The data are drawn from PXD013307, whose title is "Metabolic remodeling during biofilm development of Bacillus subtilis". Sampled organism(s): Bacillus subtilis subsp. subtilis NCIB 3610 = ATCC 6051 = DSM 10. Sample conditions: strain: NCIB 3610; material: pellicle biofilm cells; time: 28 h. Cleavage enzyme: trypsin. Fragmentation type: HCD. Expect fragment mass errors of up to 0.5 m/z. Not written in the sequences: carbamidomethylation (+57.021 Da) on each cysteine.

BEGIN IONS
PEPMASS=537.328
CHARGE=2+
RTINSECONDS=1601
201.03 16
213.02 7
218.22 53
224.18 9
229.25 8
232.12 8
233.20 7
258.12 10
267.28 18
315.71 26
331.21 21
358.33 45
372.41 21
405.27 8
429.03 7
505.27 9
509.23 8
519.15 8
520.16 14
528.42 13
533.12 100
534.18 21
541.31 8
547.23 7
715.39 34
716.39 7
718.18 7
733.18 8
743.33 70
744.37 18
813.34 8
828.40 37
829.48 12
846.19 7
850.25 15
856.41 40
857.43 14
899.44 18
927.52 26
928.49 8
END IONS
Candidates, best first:
1) RFTQPIIAK: 99%
Mods: none
Explained intensity: 65%
Backbone bonds with an ion: 6 of 8
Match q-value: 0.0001
Source protein: Polyketide synthase PksJ (pksJ, P40806)
Location: 3320-3328
Fragment ions: y2-NH3 (201.03), y2 (218.22), b4²⁺ (267.28), b5²⁺ (315.71), y3 (331.21), b6²⁺ (372.41), b3 (405.27), a4 (505.27), prec-H2O²⁺ (528.42), b4 (533.12), b4 13C (534.18), y5 (541.31), b6 (743.33), b6 13C (744.37), b7 (856.41), b7 13C (857.43), y8-H2O or a8 (899.44), b8 (927.52), b8 13C (928.49)